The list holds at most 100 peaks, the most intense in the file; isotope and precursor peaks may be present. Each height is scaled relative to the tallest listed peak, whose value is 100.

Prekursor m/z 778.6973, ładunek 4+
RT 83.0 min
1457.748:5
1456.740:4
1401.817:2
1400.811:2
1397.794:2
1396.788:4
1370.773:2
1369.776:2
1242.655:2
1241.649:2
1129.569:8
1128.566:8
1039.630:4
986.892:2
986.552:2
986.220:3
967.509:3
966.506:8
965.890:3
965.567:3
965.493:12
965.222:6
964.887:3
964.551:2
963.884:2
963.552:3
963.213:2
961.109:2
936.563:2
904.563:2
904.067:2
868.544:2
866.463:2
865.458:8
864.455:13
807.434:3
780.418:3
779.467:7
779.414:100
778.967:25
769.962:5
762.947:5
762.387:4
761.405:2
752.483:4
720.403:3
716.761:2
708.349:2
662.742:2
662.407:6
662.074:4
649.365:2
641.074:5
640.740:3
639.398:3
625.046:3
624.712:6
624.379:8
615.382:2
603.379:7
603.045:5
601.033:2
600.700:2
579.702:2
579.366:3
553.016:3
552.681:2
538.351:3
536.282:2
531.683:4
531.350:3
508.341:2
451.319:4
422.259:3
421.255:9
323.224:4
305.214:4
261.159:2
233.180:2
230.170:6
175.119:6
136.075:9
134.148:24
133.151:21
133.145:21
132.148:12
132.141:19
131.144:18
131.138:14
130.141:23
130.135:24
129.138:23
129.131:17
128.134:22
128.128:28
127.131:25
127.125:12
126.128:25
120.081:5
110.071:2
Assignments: -
Peptide: not identified

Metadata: Sample species: Homo sapiens. Proteolysis: trypsin. Mass spectrometer Orbitrap Exploris 480, fragmentation HCD.